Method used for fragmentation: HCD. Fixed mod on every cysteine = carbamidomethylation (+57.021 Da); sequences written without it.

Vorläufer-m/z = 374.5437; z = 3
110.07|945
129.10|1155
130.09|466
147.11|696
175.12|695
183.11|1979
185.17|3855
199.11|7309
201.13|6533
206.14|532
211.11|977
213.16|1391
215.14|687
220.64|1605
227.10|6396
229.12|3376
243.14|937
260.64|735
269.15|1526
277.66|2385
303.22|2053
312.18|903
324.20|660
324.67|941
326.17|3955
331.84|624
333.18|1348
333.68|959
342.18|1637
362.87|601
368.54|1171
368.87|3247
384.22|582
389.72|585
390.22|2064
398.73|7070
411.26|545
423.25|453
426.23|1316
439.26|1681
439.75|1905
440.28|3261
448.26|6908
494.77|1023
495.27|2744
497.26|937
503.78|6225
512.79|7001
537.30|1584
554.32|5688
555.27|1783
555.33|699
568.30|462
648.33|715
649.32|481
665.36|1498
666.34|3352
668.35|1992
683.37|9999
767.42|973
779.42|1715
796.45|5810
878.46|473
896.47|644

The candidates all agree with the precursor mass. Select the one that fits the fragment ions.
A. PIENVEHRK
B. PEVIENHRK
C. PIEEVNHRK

PEVIENHRK (B).

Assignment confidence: 99%
Peak assignments: y1 (147.11); y2 (303.22); y3 (440.28); y3++ (220.64); y4 (554.32); y4++ (277.66); y5 (683.37); y5++ (342.18); y6 (796.45); y6++ (398.73); y7++ (448.26); y8++ (512.79); b2 (227.10); b3 (326.17); b4 (439.26); b5 (568.30); y1-H2O (129.10); y1-NH3 (130.09); y3-NH3 (423.25); y4-NH3++ (269.15); y5-H2O (665.36); y5-NH3 (666.34); y5-H2O++ (333.18); y5-NH3++ (333.68); y6-NH3 (779.42); y6-H2O++ (389.72); y6-NH3++ (390.22); y7-NH3++ (439.75); y8-H2O++ (503.78); a2 (199.11); a4 (411.26); prec-H2O+++ (368.54); prec-NH3+++ (368.87); internal VI-CO (185.17); internal EV-CO (201.13); internal EV-H2O (211.11); internal VI (213.16); internal IE-CO (215.14); internal EV (229.12); internal IE (243.14); immonium H (110.07)